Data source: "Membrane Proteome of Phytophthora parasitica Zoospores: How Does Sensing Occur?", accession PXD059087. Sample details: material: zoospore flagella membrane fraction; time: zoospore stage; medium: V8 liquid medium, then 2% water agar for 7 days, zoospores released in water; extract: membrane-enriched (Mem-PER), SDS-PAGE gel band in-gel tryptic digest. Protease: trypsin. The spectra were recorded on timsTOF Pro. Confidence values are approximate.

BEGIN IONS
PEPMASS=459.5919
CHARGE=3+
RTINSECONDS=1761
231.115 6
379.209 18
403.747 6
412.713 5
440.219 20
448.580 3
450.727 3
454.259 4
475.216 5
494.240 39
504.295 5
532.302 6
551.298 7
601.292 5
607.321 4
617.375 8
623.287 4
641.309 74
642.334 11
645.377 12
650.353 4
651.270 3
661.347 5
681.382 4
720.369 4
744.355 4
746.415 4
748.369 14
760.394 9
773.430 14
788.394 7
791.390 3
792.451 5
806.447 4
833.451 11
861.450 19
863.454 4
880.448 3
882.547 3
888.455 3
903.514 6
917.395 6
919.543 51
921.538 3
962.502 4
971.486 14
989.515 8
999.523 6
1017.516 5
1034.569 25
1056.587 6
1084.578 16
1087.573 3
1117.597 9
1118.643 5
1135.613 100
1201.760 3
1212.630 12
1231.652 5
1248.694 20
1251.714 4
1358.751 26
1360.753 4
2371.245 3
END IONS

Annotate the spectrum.
y9³⁺ at 379.209 | b7-H2O²⁺ at 412.713 | b4-H2O at 440.219 | b10-NH3²⁺ at 607.321 | y5 at 650.353 | y6 at 806.447 | y7 at 919.543 | b8-H2O at 971.486 | b8 at 989.515 | y8 at 1034.569 | b9-H2O at 1084.578 | y9-H2O at 1117.597 | y9 at 1135.613 | b10-H2O at 1212.630 | y10-NH3 at 1231.652 | y10 at 1248.694

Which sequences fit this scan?
QITDIRDFLQK
Assignment confidence: near certain
Alternatives: none